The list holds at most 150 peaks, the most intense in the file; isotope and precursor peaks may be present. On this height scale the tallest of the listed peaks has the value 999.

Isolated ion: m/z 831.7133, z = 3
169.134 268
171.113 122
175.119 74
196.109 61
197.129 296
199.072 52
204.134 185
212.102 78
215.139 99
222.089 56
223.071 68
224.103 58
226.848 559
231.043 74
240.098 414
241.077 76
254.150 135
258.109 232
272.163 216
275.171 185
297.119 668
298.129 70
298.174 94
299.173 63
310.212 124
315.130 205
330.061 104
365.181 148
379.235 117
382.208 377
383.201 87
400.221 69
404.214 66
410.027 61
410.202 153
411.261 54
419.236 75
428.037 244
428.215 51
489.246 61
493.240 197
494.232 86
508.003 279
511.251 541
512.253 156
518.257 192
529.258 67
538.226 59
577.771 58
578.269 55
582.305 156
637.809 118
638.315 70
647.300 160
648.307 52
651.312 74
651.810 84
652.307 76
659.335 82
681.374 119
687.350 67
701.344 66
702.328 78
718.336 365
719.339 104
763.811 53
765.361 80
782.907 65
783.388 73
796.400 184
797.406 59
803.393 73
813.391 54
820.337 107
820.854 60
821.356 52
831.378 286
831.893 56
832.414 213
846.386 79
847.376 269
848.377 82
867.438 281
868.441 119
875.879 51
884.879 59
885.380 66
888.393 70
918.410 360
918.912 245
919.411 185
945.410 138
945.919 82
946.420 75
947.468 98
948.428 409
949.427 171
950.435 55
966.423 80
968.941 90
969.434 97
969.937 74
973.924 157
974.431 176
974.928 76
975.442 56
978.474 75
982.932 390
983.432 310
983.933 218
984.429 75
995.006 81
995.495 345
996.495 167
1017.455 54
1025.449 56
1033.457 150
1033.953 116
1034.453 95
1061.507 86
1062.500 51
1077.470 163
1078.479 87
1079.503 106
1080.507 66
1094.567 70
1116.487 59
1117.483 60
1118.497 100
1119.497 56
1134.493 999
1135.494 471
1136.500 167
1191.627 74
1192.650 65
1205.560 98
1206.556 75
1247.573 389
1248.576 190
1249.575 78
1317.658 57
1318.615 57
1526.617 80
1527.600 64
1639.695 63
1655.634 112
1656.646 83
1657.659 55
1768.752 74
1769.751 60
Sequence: EQGLTPVLC[Glutathione]IGETEAENEAGK (fairly confident)
Modifications: glutathionylation on C9
Calculated monoisotopic mass: 2492.1047 Da
Mass error: +5.4 ppm
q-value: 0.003
Measured neutral mass: 2492.118 Da
Order taken from the database: E1-Q2, P6-V7, L8-C9, G20-K21
Assignments: 1134.493 -> y11, 297.119 -> b3-H2O, 511.251 -> b5-H2O, 1135.494 -> y11 isotope, 240.098 -> b2-H2O, 948.428 -> y9, 982.932 -> y16^2, 1247.573 -> y12, 718.336 -> y7, 983.432 -> y16^2 isotope, 197.129 -> int PV, 831.378 -> int PVLC[Glutathione]I, 847.376 -> y8, 169.134 -> int PV-CO, 258.109 -> b2, 983.933 -> y16^2 2nd isotope, 272.163 -> int GLT, 315.130 -> b3, 518.257 -> y5, 1248.576 -> y12 isotope, 204.134 -> y2, 275.171 -> y3, 974.431 -> y16-H2O^2 isotope, 949.427 -> y9 isotope, 1136.500 -> y11 2nd isotope, 1077.470 -> y10, 647.300 -> y6, 973.924 -> y16-H2O^2, 512.253 -> b5-H2O isotope, 410.202 -> b4-H2O, 1033.457 -> y17^2, 254.150 -> int GLT-H2O, 310.212 -> int PVL, 171.113 -> int GL, 1033.953 -> y17^2 isotope, 719.339 -> y7 isotope, 215.139 -> int LT, 1034.453 -> y17^2 2nd isotope, 298.174 -> int TPV, 1078.479 -> y10 isotope, 848.377 -> y8 isotope, 1249.575 -> y12 2nd isotope, 974.928 -> y16-H2O^2 2nd isotope, 984.429 -> y16^2 3rd isotope, 1768.752 -> y14, 888.393 -> int PVLC[Glutathione]IG, 400.221 -> a4, 529.258 -> b5, 404.214 -> y4, 885.380 -> y14^2 isotope, 299.173 -> int QGL, 1117.483 -> y11-H2O isotope, 1769.751 -> y14 isotope, 1116.487 -> y11-H2O, 884.879 -> y14^2, 950.435 -> y9 2nd isotope, 411.261 -> int LTPV, 648.307 -> y6 isotope, 428.215 -> b4

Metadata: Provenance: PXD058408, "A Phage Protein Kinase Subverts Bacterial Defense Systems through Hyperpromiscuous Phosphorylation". Organism of origin: Escherichia coli. The sample: material: cells. Cleavage enzyme: trypsin. The experiment used HCD for fragmentation.